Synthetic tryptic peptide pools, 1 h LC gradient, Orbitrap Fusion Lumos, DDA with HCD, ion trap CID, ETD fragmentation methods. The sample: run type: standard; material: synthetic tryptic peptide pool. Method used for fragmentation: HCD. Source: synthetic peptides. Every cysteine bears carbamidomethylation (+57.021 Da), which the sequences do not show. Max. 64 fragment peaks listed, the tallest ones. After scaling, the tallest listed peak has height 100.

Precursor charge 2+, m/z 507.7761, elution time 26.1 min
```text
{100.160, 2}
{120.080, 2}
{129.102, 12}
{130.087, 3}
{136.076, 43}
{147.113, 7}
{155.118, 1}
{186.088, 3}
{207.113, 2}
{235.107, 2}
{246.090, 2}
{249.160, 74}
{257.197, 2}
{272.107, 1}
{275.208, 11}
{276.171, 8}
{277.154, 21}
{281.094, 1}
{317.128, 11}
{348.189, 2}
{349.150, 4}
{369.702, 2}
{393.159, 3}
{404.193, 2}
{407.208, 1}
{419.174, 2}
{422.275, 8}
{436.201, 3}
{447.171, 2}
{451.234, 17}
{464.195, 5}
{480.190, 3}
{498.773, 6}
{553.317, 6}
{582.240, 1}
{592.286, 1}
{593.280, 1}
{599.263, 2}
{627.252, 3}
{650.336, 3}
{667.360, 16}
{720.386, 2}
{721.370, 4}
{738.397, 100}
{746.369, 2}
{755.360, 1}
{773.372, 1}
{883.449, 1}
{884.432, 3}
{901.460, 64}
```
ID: IYANMFKK (99%)
Explained intensity: 94% | Bonds covered: 7 of 7 | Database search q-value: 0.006 | Precursor neutral mass: 1013.538 Da | Residues whose order the peaks leave open: none
Peak identities:
ion	m/z
immonium F	120.08
y1-H2O	129.10
y1-NH3	130.09
immonium Y	136.08
y1	147.11
int AN	186.09
int YA-CO	207.11
int YA	235.11
int NM	246.09
a2	249.16
y2-H2O	257.20
y2	275.21
int FK	276.17
b2	277.15
int ANM	317.13
b3	348.19
int YAN	349.15
y6^2	369.70
int NMF	393.16
y3	422.28
y7^2	451.23
int ANMF	464.20
int YANM	480.19
precursor-H2O^2	498.77
y4	553.32
b5	593.28
y5-NH3	650.34
y5	667.36
y6-NH3	721.37
y6	738.40
y7-NH3	884.43
y7	901.46